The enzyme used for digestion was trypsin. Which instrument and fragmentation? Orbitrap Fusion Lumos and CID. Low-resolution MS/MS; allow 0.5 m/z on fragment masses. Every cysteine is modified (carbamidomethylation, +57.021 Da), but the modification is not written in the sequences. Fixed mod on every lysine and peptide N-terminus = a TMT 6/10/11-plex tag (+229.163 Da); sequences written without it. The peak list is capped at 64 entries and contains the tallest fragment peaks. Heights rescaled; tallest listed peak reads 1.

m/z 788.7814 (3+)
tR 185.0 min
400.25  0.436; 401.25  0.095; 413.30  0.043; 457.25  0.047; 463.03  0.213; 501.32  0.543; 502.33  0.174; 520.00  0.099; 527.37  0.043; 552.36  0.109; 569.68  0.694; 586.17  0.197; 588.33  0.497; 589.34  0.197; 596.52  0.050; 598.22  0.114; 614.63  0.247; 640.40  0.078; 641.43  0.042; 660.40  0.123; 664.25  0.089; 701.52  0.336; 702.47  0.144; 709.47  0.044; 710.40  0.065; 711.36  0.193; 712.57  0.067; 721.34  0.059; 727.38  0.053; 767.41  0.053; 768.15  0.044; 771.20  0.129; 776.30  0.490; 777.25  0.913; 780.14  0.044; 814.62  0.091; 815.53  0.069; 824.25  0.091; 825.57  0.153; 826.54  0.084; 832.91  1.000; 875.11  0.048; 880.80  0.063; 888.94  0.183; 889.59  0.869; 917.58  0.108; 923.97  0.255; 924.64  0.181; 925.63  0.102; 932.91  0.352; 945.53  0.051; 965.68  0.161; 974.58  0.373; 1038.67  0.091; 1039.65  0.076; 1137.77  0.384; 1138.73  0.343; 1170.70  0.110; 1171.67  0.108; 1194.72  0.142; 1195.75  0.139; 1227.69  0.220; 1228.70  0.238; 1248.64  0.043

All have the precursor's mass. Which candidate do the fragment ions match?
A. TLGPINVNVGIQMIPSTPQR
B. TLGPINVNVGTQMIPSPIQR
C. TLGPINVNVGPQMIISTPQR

C, peptide TLGPINVNVGPQMIISTPQR.

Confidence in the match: near certain
Ion assignments:
400.25 → y3+
401.25 → y3+ M+1
413.30 → b6++
501.32 → y4+ or b3+
520.00 → b8++
586.17 → y10++
588.33 → y5+
589.34 → y5+ M+1
598.22 → b10++ or b4+
614.63 → y11++
664.25 → y12++
701.52 → y6+
702.47 → y6+ M+1
710.40 → b12++
711.36 → b5+
776.30 → b13++
814.62 → y7+
825.57 → b6+
826.54 → b6+ M+1
832.91 → b14++
875.11 → y16-H2O++
888.94 → b15++
924.64 → b7+
925.63 → b7+ M+1
932.91 → b16++ or y17++
945.53 → y8+
1038.67 → b8+
1039.65 → b8+ M+1
1137.77 → b9+
1138.73 → b9+ M+1
1170.70 → y10+
1194.72 → b10+
1227.69 → y11+